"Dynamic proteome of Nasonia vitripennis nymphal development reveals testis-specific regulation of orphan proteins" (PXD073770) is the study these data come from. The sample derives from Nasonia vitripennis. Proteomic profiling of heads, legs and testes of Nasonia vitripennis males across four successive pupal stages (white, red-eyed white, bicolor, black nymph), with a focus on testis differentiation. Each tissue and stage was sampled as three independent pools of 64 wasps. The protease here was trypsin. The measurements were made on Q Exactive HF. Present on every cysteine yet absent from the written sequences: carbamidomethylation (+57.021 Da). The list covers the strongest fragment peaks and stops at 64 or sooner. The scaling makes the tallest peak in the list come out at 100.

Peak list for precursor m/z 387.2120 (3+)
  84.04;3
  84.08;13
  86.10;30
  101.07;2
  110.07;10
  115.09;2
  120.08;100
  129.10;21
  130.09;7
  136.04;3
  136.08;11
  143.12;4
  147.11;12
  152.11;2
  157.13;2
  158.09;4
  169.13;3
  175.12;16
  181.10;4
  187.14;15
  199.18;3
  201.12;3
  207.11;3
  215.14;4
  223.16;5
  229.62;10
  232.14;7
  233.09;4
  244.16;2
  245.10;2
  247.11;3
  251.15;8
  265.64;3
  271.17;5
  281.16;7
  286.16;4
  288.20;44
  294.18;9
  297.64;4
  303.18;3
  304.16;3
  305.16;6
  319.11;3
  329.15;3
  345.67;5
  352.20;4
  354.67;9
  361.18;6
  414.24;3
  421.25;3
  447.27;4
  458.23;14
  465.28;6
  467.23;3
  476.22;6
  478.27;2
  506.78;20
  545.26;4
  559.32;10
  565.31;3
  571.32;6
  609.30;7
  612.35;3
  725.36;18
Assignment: FGDRIPADLR - 99%
Mods: none
Molecular formula: C51H82N16O15
Calculated monoisotopic mass: 1158.6146 Da
Cleavages seen: 6 of 9
Measured neutral mass: 1158.614 Da
Residues the ladder does not order: D3-R4, P6-D8
Assigned peaks:
| m/z | ion |
|---|---|
| 86.10 | imm(L/I) |
| 120.08 | imm(F) |
| 158.09 | y1-NH3 |
| 175.12 | y1 |
| 271.17 | y2-NH3 |
| 286.16 | y5²⁺ |
| 288.20 | y2 |
| 329.15 | int(GDR) |
| 476.22 | b4 |
| 478.27 | y8²⁺ |
| 506.78 | y9²⁺ |
| 571.32 | y5 |